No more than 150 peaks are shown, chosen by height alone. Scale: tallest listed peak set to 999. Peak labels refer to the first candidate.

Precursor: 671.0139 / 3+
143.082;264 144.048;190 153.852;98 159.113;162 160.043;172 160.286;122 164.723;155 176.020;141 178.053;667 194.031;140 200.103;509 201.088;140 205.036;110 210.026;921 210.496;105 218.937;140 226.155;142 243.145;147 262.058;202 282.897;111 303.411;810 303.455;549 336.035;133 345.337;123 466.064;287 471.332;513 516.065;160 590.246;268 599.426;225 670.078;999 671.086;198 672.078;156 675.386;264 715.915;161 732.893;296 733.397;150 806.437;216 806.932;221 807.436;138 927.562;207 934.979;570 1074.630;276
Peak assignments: 471.332 y4; 599.426 y5 +K; 927.562 y8 +NVD; 1074.630 y9 +F; 675.386 y11^2+ +FQ; 732.893 y12^2+ +D; 806.437 y13^2+ +F; 934.979 y16^2+ +GAE; 143.082 b2 +AA; 200.103 b3 +G; 733.397 y12^2+ 13C; 806.932 y13^2+ 13C; 807.436 y13^2+ 13C2
Sequence: AAGAEFDFQFNVDKPKVK
Confidence: 0.99
Modifications: none
Formula: C93H139N23O27
Precursor mass error: -0.6 ppm
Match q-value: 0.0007
Protein: ATP-dependent RNA helicase (Dvir\GJ19298, B4M1G4)
Protein positions: 34-51
Taxon: Drosophila virilis
Observed mass: 2010.020 Da

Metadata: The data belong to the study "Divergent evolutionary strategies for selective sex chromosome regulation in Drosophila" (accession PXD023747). The specimen is from Drosophila virilis. Sample conditions: treatment: FLAG pull-down of MSL2vir-FLAG; extract: anti-FLAG affinity purification, on-bead tryptic digest. The digestion used trypsin. Data were collected with HCD fragmentation on Q Exactive HF.